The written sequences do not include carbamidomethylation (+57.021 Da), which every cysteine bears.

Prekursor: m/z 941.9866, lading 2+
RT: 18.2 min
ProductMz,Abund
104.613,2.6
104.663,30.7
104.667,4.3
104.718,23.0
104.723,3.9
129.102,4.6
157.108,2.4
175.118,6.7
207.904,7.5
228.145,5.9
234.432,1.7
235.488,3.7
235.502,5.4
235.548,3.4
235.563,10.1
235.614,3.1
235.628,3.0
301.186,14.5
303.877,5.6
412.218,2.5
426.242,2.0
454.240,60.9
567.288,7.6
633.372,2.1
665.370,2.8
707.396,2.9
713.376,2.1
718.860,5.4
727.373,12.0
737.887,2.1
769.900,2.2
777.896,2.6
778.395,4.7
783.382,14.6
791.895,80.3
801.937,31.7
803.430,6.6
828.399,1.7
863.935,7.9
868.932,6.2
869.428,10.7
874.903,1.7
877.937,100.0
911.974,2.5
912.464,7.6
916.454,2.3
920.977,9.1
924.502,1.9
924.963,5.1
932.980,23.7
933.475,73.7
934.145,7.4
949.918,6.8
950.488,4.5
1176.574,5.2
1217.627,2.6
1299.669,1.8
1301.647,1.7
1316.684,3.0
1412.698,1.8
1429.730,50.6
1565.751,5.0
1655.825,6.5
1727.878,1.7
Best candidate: RAPEPRPEFHVHEPGK, 99%
Formula: C84H127N27O23
Monoisotopic mass: 1881.9598 Da
Share of listed intensity explained: 46%
Bond coverage: 9 of 15
From protein: Titin (TTN, Q8WZ42)
Location: 1941-1956
Precursor neutral mass: 1881.959 Da
Fragment matches: 791.895 (b13^2) | 454.240 (b4) | 1429.730 (y12) | 932.980 (parent-H2O^2) | 783.382 (b13-NH3^2) | 301.186 (y3) | 727.373 (b12^2) | 869.428 (b15^2 iso1) | 863.935 (y15^2) | 567.288 (y5) | 1655.825 (y14) | 868.932 (b15^2) | 228.145 (b2) | 718.860 (b12-NH3^2) | 1176.574 (y10) | 1565.751 (b13-NH3) | 129.102 (y1-H2O) | 950.488 (y8) | 1316.684 (b11) | 707.396 (b6) | 412.218 (y4-H2O) | 916.454 (b8-NH3) | 426.242 (a4) | 1412.698 (y12-NH3)

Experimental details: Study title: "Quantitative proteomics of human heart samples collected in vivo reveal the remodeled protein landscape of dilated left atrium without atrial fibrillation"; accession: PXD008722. Sample organism: Homo sapiens. The sample: material: right atrium biopsy; clinical group: mitral valve regurgitation; fraction: 2. Digestion enzyme: trypsin. MS/MS on Q Exactive, fragmentation by HCD.